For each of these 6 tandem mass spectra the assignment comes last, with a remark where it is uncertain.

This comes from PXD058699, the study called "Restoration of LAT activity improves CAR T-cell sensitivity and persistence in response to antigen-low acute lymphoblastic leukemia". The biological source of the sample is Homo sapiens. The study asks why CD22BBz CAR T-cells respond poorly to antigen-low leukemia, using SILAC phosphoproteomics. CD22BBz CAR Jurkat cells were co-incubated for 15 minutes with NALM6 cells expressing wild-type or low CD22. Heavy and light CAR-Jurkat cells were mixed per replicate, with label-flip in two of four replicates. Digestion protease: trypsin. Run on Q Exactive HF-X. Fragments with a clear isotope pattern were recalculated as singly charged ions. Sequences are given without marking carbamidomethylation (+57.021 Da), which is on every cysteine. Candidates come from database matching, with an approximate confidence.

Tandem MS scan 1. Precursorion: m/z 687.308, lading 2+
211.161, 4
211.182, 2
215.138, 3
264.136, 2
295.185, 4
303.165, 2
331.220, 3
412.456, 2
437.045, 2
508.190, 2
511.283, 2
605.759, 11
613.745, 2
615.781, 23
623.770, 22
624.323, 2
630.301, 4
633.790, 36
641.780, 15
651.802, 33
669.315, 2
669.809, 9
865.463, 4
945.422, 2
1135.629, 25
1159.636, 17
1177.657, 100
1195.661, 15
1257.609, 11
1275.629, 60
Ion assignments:
- y2 +RR, 331.220
- b4, 508.190
- b9-H3PO4, 945.422
Peptide: S[Phospho]PSRTLS[Phospho]PGRR
Confidence: tentative
Runners-up: SPS[Phospho]RTLS[Phospho]PGRR [doubtful]; S[Phospho]PSRT[Phospho]LSPGRR [doubtful]

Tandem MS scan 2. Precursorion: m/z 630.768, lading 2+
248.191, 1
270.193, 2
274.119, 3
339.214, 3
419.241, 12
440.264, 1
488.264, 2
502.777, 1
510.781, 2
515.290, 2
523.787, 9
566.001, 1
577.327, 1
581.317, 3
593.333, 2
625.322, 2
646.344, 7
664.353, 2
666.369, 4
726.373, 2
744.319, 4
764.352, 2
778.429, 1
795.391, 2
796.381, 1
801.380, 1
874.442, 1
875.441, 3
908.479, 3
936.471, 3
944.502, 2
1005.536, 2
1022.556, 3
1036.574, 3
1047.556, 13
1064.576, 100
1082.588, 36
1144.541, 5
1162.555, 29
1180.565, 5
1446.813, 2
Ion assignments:
- y3 +PFR, 419.241
- b2 +RL, 270.193
- y4-H3PO4, 488.264
- y5-H3PO4, 625.322
- y6-H3PO4, 726.373
- b3-H3PO4, 339.214
- b4-H3PO4, 440.264
- b5-H3PO4, 577.327
- b6-H3PO4, 744.319
Peptide: RLS[Phospho]THS[Phospho]PFR
Confidence: fairly confident
Calculated mass: 1259.5213 Da; Residues the ladder does not order: R1-L2, S3-S6, P7-R9

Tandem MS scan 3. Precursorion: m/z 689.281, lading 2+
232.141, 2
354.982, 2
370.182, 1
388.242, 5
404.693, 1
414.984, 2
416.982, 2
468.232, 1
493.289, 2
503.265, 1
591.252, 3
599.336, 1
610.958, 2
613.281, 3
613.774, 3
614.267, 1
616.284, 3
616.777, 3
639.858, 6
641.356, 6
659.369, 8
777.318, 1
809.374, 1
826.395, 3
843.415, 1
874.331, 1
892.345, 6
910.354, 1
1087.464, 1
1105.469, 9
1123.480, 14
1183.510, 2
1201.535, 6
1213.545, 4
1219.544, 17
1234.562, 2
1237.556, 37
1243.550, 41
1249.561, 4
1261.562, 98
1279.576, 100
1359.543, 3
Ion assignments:
- y2 +GR, 232.141
- y3 +R, 388.242
- y4 +D, 503.265
- y5 +R, 659.369
- y5-H2O, 641.356
- y7-H3PO4, 843.415
- b7-H3PO4, 777.318
- b8-H3PO4, 892.345
- b10-H3PO4, 1105.469
Peptide: [Acetyl]-SGYSS[Phospho]DRDRGR
Confidence: tentative
Runners-up: [Acetyl]-SGYS[Phospho]SDRDRGR [doubtful]; [Acetyl]-S[Phospho]GYSSDRDRGR [doubtful]

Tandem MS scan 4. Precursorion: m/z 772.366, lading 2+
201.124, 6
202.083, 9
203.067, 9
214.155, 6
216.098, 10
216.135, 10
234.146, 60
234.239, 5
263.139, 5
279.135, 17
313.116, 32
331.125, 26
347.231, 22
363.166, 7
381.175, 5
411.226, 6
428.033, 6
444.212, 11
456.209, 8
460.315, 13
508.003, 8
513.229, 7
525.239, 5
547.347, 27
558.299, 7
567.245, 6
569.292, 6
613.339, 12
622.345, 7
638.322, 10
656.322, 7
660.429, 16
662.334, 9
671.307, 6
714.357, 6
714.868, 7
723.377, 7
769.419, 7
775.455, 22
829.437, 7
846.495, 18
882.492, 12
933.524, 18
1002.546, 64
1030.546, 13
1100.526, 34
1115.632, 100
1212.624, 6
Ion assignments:
- y2 +SK, 234.146
- y3 +I, 347.231
- y4 +L, 460.315
- y5 +S, 547.347
- y6 +L, 660.429
- y7 +D, 775.455
- y8 +A, 846.495
- y9 +S, 933.524
- y10 +S[Phospho], 1100.526
- b2 +DS, 203.067
- b3 +Q, 331.125
- b4 +L, 444.212
- y2-H2O, 216.135
- y10-H3PO4, 1002.546
- y11-H3PO4, 1115.632
- y12-H3PO4++, 622.345
- y12-H2O++, 662.334
- b3-H2O, 313.116
- b5-H3PO4, 513.229
- b7-H3PO4, 671.307
- b12-H3PO4, 1212.624
- prec-H3PO4++, 723.377
- int. LS, 201.124
- int. SQ, 216.098
Peptide: DSQLS[Phospho]SADLSLISK
Confidence: fairly confident
Calculated mass: 1542.7178 Da; Residues the ladder does not order: D1-S2, S13-K14

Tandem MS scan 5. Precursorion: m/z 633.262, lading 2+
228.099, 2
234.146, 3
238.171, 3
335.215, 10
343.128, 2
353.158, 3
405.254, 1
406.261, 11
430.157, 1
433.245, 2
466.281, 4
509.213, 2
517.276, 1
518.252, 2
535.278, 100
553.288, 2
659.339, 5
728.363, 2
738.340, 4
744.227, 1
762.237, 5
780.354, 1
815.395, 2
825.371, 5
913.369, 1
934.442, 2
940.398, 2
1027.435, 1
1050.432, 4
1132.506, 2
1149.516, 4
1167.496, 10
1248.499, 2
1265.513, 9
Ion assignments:
- y2 +SK, 234.146
- y4 +AQ, 433.245
- y6 +PE, 659.339
- y8 +SS[Phospho], 913.369
- y9 +H, 1050.432
- b3 +TNH, 353.158
- y7-H3PO4, 728.363
- y8-H3PO4, 815.395
- b5-H3PO4, 509.213
Peptide: TNHSS[Phospho]PEAQSK
Confidence: leaning
Runners-up: TNHS[Phospho]SPEAQSK [doubtful]

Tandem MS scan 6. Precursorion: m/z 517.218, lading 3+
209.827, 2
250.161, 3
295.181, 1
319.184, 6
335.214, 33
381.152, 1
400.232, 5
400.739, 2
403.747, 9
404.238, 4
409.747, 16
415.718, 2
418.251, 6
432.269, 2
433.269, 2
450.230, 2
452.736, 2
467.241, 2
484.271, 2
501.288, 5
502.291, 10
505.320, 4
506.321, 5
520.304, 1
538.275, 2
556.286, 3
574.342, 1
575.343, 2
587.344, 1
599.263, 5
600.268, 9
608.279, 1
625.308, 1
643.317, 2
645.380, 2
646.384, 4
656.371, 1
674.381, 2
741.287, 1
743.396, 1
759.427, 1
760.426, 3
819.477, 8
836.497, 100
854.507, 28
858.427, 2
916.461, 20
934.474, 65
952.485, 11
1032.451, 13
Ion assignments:
- y3 +PQR, 400.232
- y6 +SSS[Phospho], 741.287
- b3 +DQH, 381.152
- b5 +LN, 608.279
- y5-H3PO4, 556.286
- y6-H3PO4, 643.317
Peptide: DQHLNNSSSS[Phospho]PQR
Confidence: leaning
Runners-up: DQHLNNSSS[Phospho]SPQR [doubtful]; DQHLNNSS[Phospho]SSPQR [doubtful]